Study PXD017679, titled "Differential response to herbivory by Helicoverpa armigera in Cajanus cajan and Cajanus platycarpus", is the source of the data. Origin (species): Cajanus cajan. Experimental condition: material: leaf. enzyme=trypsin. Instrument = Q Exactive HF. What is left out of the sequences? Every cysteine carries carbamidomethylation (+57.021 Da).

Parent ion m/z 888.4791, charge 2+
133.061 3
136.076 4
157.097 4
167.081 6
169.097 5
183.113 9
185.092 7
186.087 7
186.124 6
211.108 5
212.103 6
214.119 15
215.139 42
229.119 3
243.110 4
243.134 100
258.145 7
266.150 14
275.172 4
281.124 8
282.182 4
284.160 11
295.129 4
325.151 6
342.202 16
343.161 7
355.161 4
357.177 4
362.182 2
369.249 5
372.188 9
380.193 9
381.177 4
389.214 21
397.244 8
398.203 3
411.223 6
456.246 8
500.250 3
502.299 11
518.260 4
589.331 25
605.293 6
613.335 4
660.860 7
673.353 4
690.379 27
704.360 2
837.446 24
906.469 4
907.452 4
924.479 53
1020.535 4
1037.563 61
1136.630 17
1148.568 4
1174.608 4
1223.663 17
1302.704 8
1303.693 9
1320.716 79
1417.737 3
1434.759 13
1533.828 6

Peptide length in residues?
Peptide length = 16 residues.

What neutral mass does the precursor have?
Neutral mass = 2 × (m/z − 1.00728) = 1774.944 Da.

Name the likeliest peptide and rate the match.
1) IEVNPSVLSFTSLNQK (prob. 0.99)

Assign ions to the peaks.
- 157.097: internal PS-CO
- 167.081: internal PS-H2O
- 185.092: internal PS
- 186.124: internal VN-CO
- 211.108: internal EV-H2O
- 212.103: internal NP
- 214.119: internal VN
- 215.139: a2
- 229.119: internal EV
- 243.110: internal NQ
- 243.134: b2
- 258.145: y2-NH3
- 266.150: internal PSV-H2O
- 275.172: y2
- 284.160: internal PSV
- 325.151: internal EVN-H2O
- 342.202: b3
- 343.161: internal EVN
- 372.188: y3-NH3
- 389.214: y3
- 397.244: internal PSVL
- 398.203: internal VNPS
- 456.246: b4
- 502.299: y4
- 589.331: y5
- 660.860: y12++
- 673.353: y6-NH3
- 690.379: y6
- 837.446: y7
- 906.469: y8-H2O
- 907.452: y8-NH3
- 924.479: y8
- 1020.535: y9-NH3
- 1037.563: y9
- 1136.630: y10
- 1223.663: y11
- 1302.704: y12-H2O
- 1303.693: y12-NH3
- 1320.716: y12
- 1417.737: y13-NH3
- 1434.759: y13
- 1533.828: y14

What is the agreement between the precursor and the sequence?
Calculation gives m/z 888.4805, hence an error of -1.6 ppm.